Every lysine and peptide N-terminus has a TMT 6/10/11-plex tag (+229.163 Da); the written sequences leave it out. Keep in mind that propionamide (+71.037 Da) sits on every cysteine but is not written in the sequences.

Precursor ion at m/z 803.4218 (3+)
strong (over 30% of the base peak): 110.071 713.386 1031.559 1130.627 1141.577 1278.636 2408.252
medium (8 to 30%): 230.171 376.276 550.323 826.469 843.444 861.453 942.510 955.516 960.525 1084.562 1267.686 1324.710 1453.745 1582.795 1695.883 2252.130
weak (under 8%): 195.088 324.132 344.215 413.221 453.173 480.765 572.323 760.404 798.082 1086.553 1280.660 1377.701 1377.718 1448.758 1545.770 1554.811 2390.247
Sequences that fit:
#1 NLDSTTVAVHGEEIYCK (0.99)
Molecular formula: C99[13C]8H172N24[15N]2O34S
Mass error: -1.0 ppm
Matched intensity: 92%
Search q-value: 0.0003
Observed mass: 2407.244 Da
Fragment matches: 376.276: y1 +K | 550.323: y2 +C | 713.386: y3 +Y | 826.469: y4 +I | 955.516: y5 +E | 1084.562: y6 +E | 1141.577: y7 +G | 1278.636: y8 +H | 1377.701: y9 +V | 344.215: b1 +N | 572.323: b3 +LD | 760.404: b5 +ST | 861.453: b6 +T | 960.525: b7 +V | 1031.559: b8 +A | 1130.627: b9 +V | 1267.686: b10 +H | 1324.710: b11 +G | 1453.745: b12 +E | 1582.795: b13 +E | 1695.883: b14 +I | 843.444: b6-18 | 942.510: b7-18 | 2408.252: parent | 195.088: int HG | 324.132: int HGE | 453.173: int HGEE | 110.071: imm. H | 230.171: tag ion

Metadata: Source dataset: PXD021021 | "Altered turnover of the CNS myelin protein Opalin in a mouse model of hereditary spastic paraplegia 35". Source organism: Mus musculus. Myelin purified from brain by sucrose gradient; acetone precipitation, DTT reduction, acrylamide alkylation, trypsin digestion, TMTsixplex labelling, OFFGEL fractionation (12 fractions), StageTip desalting; Easy-nLC C18 60 min gradient, Orbitrap Velos HCD top10. The proteins underwent trypsin digestion. The measurements were made on LTQ Orbitrap Velos. The peak lists were processed by MaxQuant, which moves fragments of known charge to their 1+ m/z.